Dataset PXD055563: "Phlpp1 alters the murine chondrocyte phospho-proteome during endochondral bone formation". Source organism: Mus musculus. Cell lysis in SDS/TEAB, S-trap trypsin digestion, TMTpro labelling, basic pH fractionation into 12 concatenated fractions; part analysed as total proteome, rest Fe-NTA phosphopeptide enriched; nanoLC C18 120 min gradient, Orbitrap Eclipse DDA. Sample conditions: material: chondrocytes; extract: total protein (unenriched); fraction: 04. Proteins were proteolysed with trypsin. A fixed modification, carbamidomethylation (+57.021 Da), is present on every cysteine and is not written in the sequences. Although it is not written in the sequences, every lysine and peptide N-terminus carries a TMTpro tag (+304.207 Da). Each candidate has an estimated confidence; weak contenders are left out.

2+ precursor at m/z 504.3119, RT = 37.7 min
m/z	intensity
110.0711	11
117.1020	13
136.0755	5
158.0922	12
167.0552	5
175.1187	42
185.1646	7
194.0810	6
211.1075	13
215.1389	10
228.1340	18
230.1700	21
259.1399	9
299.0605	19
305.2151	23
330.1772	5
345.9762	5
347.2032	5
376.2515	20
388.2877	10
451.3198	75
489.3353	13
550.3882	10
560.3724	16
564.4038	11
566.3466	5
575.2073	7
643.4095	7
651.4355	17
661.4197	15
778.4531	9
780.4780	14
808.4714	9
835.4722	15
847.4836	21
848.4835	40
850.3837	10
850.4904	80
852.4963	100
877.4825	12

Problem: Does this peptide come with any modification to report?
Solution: No modifications to list.

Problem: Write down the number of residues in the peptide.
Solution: Its length is 7 residues.

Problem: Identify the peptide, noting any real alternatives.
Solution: AIATATR
Match probability: 0.99

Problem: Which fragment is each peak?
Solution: [(175.1187, "y1"), (347.2032, "y3"), (376.2515, "b1"), (489.3353, "b2"), (560.3724, "b3"), (661.4197, "b4"), (158.0922, "y1-NH3"), (259.1399, "y2-NH3"), (330.1772, "y3-NH3"), (643.4095, "b4-H2O"), (305.2151, "tag ion")]